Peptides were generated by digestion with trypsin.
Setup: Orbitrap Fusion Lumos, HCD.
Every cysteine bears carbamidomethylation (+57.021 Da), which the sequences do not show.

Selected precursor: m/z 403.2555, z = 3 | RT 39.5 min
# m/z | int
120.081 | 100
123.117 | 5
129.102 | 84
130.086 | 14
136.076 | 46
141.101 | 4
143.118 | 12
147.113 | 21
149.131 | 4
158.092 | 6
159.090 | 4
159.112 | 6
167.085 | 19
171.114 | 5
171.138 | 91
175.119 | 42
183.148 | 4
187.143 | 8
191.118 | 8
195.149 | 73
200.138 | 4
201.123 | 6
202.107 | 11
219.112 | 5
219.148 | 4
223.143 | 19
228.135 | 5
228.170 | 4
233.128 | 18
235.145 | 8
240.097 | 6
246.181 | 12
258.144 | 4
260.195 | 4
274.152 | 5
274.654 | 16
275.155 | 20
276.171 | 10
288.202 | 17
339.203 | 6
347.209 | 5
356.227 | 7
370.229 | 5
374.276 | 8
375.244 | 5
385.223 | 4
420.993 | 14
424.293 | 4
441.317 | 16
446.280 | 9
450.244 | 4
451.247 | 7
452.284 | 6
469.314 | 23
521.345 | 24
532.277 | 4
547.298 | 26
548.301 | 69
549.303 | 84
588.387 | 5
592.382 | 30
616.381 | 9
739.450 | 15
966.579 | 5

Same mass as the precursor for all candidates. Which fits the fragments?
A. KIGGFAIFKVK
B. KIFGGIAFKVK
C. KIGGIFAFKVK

(C)
In terms of matched b and y ions, the counts are 6 for A, 8 for B and 11 for C.

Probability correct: 99%
Assigned peaks: {"y1": 147.113, "y2": 246.181, "y3": 374.276, "y4": 521.345, "y5": 592.382, "y6": 739.450, "y6^2+": 370.229, "y9": 966.579, "b4": 356.227, "b5": 469.314, "b6": 616.381, "y1-18": 129.102, "y1-17": 130.086, "y2-18": 228.170, "b3-18^2+": 141.101, "b4-17": 339.203, "b5-17": 452.284, "a5": 441.317, "a6": 588.387, "int(IGG)": 228.135, "int(AFK)": 347.209, "imm. F": 120.081}